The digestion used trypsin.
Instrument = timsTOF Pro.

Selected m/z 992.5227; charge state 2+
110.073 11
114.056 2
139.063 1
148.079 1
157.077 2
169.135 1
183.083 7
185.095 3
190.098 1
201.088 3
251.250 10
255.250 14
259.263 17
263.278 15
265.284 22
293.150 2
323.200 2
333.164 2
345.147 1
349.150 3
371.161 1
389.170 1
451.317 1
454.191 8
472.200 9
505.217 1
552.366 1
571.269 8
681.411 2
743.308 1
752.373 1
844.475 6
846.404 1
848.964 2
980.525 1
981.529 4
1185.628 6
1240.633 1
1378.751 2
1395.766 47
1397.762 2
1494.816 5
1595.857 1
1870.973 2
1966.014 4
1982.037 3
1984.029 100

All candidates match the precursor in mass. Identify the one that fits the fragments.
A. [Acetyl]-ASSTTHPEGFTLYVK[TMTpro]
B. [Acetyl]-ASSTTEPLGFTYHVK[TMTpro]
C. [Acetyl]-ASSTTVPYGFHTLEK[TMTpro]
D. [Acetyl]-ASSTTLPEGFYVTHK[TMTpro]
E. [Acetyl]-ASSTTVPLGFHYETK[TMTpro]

E, that is, [Acetyl]-ASSTTVPLGFHYETK[TMTpro]. Count of matched b and y ions: 8 for A, 8 for B, 9 for C, 8 for D and 14 for E.

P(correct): 99%
Fragment annotation: 451.317 = y1 | 552.366 = y2 | 681.411 = y3 | 844.475 = y4 | 981.529 = y5 | 1185.628 = y7 | 1395.766 = y9 | 1494.816 = y10 | 1595.857 = y11 | 848.964 = y12^2 | 1870.973 = y14 | 114.056 = b1 | 201.088 = b2 | 389.170 = b4 | 1378.751 = y9-NH3 | 371.161 = b4-H2O | 472.200 = b5-H2O | 571.269 = b6-H2O | 1984.029 = prec | 505.217 = int GFHY | 110.073 = imm. H